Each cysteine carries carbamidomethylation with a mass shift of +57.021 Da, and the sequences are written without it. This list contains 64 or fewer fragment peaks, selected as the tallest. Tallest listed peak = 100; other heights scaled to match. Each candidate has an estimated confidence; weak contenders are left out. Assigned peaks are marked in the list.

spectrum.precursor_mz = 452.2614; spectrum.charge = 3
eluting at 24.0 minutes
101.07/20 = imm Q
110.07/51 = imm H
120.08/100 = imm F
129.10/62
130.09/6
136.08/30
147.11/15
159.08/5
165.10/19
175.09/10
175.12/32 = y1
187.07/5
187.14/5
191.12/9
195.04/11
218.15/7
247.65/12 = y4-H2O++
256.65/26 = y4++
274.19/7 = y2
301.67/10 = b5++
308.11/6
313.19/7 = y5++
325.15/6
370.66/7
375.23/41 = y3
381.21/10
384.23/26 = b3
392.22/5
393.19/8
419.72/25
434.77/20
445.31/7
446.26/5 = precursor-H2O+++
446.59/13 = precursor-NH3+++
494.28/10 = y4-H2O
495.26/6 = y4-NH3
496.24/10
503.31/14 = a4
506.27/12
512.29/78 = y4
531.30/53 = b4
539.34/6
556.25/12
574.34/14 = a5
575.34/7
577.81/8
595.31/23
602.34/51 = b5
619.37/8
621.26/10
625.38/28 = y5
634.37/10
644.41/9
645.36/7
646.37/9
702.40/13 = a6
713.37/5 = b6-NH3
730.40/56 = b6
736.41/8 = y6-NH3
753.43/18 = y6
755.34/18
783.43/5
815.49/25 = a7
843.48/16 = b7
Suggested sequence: RLNFAQIHTVR [secure, 99%]
Mass error: -0.4 ppm
Explained intensity: 63%
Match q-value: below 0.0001
Taxon: Homo sapiens

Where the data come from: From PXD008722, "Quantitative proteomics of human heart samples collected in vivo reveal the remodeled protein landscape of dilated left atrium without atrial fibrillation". Organism: Homo sapiens. Sample conditions: material: right atrium biopsy; clinical group: mitral valve regurgitation; fraction: 6. The proteins underwent trypsin digestion. Measured on Q Exactive (HCD).